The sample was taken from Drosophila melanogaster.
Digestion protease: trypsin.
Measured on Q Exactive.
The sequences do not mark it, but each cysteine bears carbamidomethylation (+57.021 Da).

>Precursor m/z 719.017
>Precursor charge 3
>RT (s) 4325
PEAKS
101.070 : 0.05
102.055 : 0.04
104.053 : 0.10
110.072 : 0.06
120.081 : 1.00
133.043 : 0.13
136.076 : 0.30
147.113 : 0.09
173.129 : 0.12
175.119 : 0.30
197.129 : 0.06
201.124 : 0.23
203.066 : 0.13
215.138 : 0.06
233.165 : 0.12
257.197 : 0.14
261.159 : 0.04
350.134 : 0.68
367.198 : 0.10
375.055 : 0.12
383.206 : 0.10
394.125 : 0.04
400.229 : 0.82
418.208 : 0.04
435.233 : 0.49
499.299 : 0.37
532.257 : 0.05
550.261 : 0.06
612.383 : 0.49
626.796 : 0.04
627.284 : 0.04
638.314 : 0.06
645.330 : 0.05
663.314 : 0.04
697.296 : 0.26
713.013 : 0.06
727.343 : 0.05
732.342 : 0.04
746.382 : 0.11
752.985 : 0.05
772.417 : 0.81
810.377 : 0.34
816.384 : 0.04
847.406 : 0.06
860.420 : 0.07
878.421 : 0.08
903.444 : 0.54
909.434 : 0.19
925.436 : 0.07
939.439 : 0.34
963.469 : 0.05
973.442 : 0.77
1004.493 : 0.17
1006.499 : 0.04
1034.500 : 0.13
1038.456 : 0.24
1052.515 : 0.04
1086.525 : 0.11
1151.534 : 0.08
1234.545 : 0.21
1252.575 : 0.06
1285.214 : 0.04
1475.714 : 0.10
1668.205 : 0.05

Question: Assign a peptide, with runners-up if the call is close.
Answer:
1. KKCDLYDDLTMCIVPQR, 99%

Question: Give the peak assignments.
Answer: 175.119 y1, 400.229 y3, 499.299 y4, 612.383 y5, 772.417 y6, 903.444 y7, 1004.493 y8, 257.197 b2, 532.257 b4, 645.330 b5, 1038.456 b8, 1151.534 b9, 1252.575 b10, 626.796 b10++, 878.421 b14++, 383.206 y3-NH3, 713.013 p-H2O+++, 197.129 int(VP), 215.138 int(LT), 394.125 int(YDD), 101.070 Imm-Q, 104.053 Imm-M, 133.043 Imm-C(cam), 136.076 Imm-Y
Another precursor seems to contribute: SDFIYLM(ox)DPYR, 2+, precursor 718.33. Ions: 203.066 b2, 350.134 b3, 435.233 y3, 550.261 y4, 697.296 y5, 810.377 y6, 973.442 y7, 1086.525 y8